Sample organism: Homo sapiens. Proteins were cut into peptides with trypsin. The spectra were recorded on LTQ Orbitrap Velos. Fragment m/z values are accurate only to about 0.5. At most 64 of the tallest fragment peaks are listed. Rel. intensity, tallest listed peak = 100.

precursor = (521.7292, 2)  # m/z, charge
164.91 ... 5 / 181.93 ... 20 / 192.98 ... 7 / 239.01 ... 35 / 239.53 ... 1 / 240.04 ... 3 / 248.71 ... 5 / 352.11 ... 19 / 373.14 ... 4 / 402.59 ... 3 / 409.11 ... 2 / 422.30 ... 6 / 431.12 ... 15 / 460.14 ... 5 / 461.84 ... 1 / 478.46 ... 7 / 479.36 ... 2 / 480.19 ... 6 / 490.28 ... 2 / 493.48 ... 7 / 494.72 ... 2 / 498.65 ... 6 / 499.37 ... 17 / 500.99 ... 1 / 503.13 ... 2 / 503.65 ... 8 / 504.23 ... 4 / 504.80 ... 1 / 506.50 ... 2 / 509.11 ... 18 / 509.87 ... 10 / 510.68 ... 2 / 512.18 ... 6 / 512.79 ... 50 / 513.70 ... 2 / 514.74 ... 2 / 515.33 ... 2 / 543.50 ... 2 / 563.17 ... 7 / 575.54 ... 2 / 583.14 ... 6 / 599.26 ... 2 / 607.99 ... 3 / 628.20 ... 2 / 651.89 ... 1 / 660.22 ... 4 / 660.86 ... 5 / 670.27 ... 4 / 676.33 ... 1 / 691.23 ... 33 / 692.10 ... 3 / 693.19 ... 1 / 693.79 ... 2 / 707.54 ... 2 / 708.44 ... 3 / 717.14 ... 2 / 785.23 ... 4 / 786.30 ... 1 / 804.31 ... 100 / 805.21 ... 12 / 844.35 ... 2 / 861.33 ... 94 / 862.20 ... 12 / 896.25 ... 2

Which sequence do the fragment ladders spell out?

A neutral mass of 1041.444 Da follows from the precursor at m/z 521.7292 with charge 2+.

We read the y series from the C-terminus, starting from water plus a proton (19.018):
y1 181.93: +162.91 = Y
y2 239.01: +57.08 = G
y3 352.11: +113.10 = L/I
y4 480.19: +128.08 = K/Q
y5 583.14: +102.95 = C
y6 670.27: +87.13 = S
y7 785.23: +114.96 = D
Gap between the last y ion and the whole peptide (MH+): 257.22 = a mass that would fit A + W, or E + K/Q, or R + T

Starting from a proton (1.007), the b series reads from the N-terminus:
b 373.14: +372.13 = a gap consistent with W + W
b 460.14: +87.00 = S
b 563.17: +103.03 = C
b 691.23: +128.06 = K/Q
b 804.31: +113.08 = L/I
b 861.33: +57.02 = G
What is left from the last b ion to MH+ less water: 163.11 = Y

Together the steps give <257.22>DSC(K/Q)LGY, with each open stretch written as its mass. L = Leu or Ile.

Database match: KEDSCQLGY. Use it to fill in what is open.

257.22 = KE (calculated 257.138)
The peptide's calculated mass is 1041.444 Da.

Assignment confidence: 0.99
Labelled peaks:
b7+	804.31
b8+	861.33
parent-H2O++	512.79
y2+	239.01
b6+	691.23
y1+	181.93
y3+	352.11
b8++	431.12
b7+ M+1	805.21
b8+ M+1	862.20
b5+	563.17
y5+	583.14
y4+	480.19
b4+	460.14
y6+	670.27
y7+	785.23
b3+	373.14
b6+ M+1	692.10
y8-H2O+	896.25